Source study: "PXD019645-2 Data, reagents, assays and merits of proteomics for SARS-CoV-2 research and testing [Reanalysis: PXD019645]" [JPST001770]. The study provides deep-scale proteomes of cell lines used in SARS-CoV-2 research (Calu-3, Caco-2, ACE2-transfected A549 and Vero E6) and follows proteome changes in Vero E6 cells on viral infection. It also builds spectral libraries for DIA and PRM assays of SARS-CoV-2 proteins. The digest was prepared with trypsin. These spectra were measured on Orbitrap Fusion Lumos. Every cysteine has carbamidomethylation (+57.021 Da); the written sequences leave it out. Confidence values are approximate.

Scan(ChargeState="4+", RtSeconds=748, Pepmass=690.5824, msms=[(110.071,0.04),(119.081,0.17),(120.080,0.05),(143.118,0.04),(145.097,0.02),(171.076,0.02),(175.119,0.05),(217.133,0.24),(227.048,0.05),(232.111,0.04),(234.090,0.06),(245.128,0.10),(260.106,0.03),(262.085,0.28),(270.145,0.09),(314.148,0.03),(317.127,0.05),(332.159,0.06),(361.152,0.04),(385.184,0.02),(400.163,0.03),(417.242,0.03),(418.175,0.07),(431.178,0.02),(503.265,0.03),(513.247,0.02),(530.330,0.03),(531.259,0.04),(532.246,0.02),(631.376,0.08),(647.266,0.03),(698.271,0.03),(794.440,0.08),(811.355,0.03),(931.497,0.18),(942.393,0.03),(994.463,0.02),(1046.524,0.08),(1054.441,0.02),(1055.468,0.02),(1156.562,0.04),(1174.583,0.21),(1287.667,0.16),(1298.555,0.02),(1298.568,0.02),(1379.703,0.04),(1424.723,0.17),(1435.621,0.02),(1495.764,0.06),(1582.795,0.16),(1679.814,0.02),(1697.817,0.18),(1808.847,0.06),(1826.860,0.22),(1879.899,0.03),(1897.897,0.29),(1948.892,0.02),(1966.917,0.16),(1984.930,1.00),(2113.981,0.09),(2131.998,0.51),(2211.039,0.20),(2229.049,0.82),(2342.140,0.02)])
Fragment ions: 175.119 [y1+], 417.242 [y3+], 530.330 [y4+], 631.376 [y5+], 794.440 [y6+], 931.497 [y7+], 1046.524 [y8+], 1174.583 [y9+], 1287.667 [y10+], 1424.723 [y11+], 1495.764 [y12+], 1582.795 [y13+], 1697.817 [y14+], 1826.860 [y15+], 1897.897 [y16+], 1984.930 [y17+], 2131.998 [y18+], 2229.049 [y19+], 2342.140 [y20+], 262.085 [b2+], 361.152 [b3+], 418.175 [b4+], 531.259 [b5+], 1156.562 [y9-H2O+], 1679.814 [y14-H2O+], 1808.847 [y15-H2O+], 1879.899 [y16-H2O+], 1966.917 [y17-H2O+], 2113.981 [y18-H2O+], 2211.039 [y19-H2O+], 400.163 [b4-H2O+], 513.247 [b5-H2O+], 234.090 [a2+], 503.265 [a5+], 217.133 [internal PF-CO], 232.111 [internal CV-CO], 245.128 [internal PF], 260.106 [internal CV], 314.148 [internal PFS-H2O], 317.127 [internal CVG], 332.159 [internal PFS], 647.266 [internal PFSAED], 110.071 [immonium H], 120.080 [immonium F]
Top candidate: TCVGLPFSAEDSAHIQDHYTLLER
Assignment confidence: 99%
Close rivals: none close
PTMs: only the fixed ones
Chemical formula: C120H183N33O40S
Theoretical neutral mass: 2758.3021 Da
Precursor error: -0.6 ppm
Share of listed intensity explained: 90%
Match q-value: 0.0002
Order not shown by the fragments: T1-C2, L22-E23